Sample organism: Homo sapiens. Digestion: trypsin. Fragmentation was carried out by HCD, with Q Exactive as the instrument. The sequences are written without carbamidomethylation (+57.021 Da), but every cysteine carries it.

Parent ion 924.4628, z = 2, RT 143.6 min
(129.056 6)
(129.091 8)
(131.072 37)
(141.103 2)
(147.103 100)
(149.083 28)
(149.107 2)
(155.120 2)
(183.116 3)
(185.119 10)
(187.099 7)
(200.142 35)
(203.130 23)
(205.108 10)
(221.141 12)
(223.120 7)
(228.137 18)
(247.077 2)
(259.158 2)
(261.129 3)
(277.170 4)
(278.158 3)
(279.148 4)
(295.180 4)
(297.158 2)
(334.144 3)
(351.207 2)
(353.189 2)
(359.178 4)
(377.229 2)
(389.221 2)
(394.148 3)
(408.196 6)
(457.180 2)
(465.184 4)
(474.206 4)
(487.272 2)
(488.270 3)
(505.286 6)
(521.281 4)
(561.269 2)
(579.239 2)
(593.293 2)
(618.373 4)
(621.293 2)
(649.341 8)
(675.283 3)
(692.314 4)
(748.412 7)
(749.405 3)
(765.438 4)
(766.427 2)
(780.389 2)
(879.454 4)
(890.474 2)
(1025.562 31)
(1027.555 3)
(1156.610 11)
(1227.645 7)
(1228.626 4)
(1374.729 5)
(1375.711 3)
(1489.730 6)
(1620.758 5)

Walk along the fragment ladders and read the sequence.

Precursor m/z 924.4628 at 2+ works out to 1846.911 Da neutral mass.

y series | from C-terminus | start H2O + H+ (19.018):
y2 278.158: +259.140 = a gap that could be K + M
y3 377.229: +99.071 = V
y4 505.286: +128.057 = Q
y5 618.373: +113.087 = L/I
y6 765.438: +147.065 = F
y8 1025.562: +260.124 = a gap that could be L/I + M(+15.99), or P + Y
y9 1156.610: +131.048 = M
y10 1227.645: +71.035 = A
y11 1374.729: +147.084 = F
The whole peptide (MH+) lies 473.19 above the last y ion, matching a gap that this step does not resolve

b ions, from the N-terminus, starting at a proton (1.007):
b2 228.137: +227.130 = a gap that could be A + R, or L/I + N, or Q + V
b3 359.178: +131.041 = M
b4 474.206: +115.028 = D
b6 692.314: +218.108 = a gap that could be A + F

Partial sequence: [227.130 Da]MDFAM[260.124 Da]FLQV[259.140 Da]. Read L as L or I.

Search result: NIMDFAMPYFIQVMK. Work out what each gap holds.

NI weighs 227.127, for the gap of 227.130.
PY weighs 260.116, for the gap of 260.124.
MK weighs 259.135, for the gap of 259.140.
Total: 1846.882 Da calculated, 1846.911 Da from the precursor.

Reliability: 0.99
Fragment ions:
200.14,a2
228.14,b2
261.13,y2-NH3
278.16,y2
334.14,int DFA
359.18,b3
377.23,y3
389.22,int FIQ
394.15,int MDF
408.20,int PYF
457.18,b4-NH3
465.18,int MDFA
474.21,b4
487.27,y4-H2O
505.29,y4
521.28,int PYFI
618.37,y5
649.34,int PYFIQ
675.28,b6-NH3
692.31,b6
748.41,y6-NH3
765.44,y6
1025.56,y8
1156.61,y9
1227.65,y10
1374.73,y11
1489.73,y12
1620.76,y13